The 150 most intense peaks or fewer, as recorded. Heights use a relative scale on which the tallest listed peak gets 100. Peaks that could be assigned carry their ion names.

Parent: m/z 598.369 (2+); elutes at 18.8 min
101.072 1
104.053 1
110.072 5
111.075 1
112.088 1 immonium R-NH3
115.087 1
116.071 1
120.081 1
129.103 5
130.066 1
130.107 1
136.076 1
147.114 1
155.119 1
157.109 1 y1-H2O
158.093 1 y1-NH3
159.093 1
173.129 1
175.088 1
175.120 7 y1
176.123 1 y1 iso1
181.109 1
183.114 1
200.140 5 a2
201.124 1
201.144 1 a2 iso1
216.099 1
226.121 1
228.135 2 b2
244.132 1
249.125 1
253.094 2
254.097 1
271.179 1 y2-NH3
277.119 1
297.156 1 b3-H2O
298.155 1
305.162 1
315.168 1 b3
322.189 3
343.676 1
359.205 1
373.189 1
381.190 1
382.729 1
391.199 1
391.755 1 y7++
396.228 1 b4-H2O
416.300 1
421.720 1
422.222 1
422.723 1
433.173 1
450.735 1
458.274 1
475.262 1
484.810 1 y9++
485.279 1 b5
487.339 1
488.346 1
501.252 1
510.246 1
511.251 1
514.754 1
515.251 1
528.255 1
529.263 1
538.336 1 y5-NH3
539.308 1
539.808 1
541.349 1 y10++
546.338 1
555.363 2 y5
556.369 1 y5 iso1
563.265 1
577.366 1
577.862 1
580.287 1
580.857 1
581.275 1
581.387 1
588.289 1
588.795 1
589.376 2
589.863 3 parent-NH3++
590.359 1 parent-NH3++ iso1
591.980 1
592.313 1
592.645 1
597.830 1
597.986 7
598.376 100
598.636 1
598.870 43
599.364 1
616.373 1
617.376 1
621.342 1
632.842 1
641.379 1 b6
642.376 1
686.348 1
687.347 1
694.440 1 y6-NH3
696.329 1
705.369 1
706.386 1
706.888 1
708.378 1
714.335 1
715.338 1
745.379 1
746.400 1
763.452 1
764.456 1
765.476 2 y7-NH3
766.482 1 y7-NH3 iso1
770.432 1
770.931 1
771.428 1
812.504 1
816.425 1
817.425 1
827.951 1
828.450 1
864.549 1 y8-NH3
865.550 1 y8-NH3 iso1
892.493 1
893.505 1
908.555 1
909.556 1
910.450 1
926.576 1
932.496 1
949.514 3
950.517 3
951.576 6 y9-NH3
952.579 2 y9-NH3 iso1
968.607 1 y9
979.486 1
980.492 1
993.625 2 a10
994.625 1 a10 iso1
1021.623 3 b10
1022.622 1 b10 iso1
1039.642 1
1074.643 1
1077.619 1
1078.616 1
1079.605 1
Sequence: NISVARPGLIR, 0.99
Modifications: none; Formula: C52H94N18O14; Matched intensity: 17%; Cleavages seen: 7 of 10; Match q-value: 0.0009; Order not shown by the fragments: P7-I10

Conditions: The study covers Nitratidesulfovibrio vulgaris str. Hildenborough and Methanococcus maripaludis S2. Recorded for this sample: material: whole cells; medium: CCMA medium, anaerobic, 37 °C; time: stationary phase. Digest: trypsin. The peptide ions were fragmented by HCD; the mass spectrometer was Orbitrap Exploris 480.